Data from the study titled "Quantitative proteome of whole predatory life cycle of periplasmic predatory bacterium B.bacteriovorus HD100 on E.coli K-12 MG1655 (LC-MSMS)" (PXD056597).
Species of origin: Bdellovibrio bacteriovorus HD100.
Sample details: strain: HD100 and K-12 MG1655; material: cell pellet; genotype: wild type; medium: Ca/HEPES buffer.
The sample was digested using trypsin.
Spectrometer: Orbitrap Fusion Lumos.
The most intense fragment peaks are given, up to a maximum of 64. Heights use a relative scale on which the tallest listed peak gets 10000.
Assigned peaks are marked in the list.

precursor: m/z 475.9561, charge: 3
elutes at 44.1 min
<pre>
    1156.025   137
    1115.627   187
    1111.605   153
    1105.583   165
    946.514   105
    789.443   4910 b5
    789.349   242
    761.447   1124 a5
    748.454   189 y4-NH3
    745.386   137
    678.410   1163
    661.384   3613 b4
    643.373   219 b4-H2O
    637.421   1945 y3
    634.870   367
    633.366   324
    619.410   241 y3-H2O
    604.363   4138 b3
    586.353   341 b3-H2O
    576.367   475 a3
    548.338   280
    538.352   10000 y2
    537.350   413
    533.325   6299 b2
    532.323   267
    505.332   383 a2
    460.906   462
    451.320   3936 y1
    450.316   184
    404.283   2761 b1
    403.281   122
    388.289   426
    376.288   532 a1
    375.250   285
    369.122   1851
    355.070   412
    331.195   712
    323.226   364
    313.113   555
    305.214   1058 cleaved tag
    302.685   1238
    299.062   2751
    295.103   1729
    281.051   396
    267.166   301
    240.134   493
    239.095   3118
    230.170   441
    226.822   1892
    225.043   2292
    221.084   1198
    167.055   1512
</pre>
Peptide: [+304.2071]-VEAGQVSK[+304.2071]
Assignment confidence: 99%
Modified residues: a TMTpro tag on the N-terminus and a TMTpro tag on K8
Chemical formula: C50[13C]14H110N12[15N]4O19
Theoretical neutral mass: 1424.8484 Da
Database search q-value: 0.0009
Residues whose order the peaks leave open: none